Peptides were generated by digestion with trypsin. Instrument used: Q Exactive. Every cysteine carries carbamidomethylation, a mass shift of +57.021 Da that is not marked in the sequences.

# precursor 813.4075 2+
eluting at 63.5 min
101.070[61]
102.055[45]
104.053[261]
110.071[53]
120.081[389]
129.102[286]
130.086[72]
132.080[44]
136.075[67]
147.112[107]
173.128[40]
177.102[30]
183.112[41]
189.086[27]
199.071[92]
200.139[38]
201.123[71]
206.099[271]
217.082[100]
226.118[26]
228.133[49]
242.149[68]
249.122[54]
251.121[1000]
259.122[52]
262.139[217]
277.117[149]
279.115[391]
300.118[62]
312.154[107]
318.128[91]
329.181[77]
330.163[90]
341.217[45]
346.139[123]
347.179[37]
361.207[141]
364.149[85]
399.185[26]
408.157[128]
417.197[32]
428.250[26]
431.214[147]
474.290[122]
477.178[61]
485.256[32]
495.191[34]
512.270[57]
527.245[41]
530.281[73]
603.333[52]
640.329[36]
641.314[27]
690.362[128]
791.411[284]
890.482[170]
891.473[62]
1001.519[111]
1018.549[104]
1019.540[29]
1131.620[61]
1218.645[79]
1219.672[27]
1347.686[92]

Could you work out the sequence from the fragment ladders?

The 2+ precursor ion, m/z 813.4075, has neutral mass 1624.800 Da.

Here is the y series, read from the C-terminus and starting from water plus a proton (19.018):
y1 147.112: +128.094 = K
y2 262.139: +115.027 = D
y3 361.207: +99.068 = V
y4 474.290: +113.083 = L/I
y5 603.333: +129.043 = E
y6 690.362: +87.029 = S
y7 791.411: +101.049 = T
y8 890.482: +99.071 = V
y10 1131.620: +241.138 = a gap (could be L/I + Q, in either order)
y11 1218.645: +87.025 = S
y12 1347.686: +129.041 = E
Remaining mass between the last y ion and MH+: 278.12 = a gap (could be F + M, in either order)

Reading from the N-terminal end, the b series starts at a proton (1.007):
b2 279.115: +278.108 = a gap (could be D + Y, or F + M, in either order)
b3 408.157: +129.042 = E
b4 495.191: +87.034 = S

Result: <gap 278.108>ES<gap 241.138>VTSELVDK, incomplete where a mass is shown. Each L may be isoleucine.

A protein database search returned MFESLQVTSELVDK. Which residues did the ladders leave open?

MF accounts for the 278.108 gap (calc. 278.109).
LQ accounts for the 241.138 gap (calc. 241.143).
Its calculated mass is 1624.802 Da, and the precursor gives 1624.800.

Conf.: 99%
Ion assignments: {"147.112": "y1", "262.139": "y2", "361.207": "y3", "474.290": "y4", "603.333": "y5", "690.362": "y6", "791.411": "y7", "890.482": "y8", "1131.620": "y10", "1218.645": "y11", "1347.686": "y12", "279.115": "b2", "408.157": "b3", "495.191": "b4", "129.102": "y1-18", "130.086": "y1-17", "1001.519": "y9-17", "477.178": "b4-18", "251.121": "a2", "173.128": "int SL-28", "183.112": "int SL-18", "189.086": "int TS", "199.071": "int ES-18", "200.139": "int QV-28", "201.123": "int SL", "217.082": "int ES", "228.133": "int QV", "242.149": "int LQ", "249.122": "int FE-28", "277.117": "int FE", "300.118": "int TSE-18", "312.154": "int ESL-18", "318.128": "int TSE", "329.181": "int SLQ", "330.163": "int ESL", "341.217": "int LQV", "346.139": "int FES-18", "364.149": "int FES", "417.197": "int VTSE", "428.250": "int SLQV", "431.214": "int TSEL", "101.070": "imm(Q)", "102.055": "imm(E)", "104.053": "imm(M)", "120.081": "imm(F)"}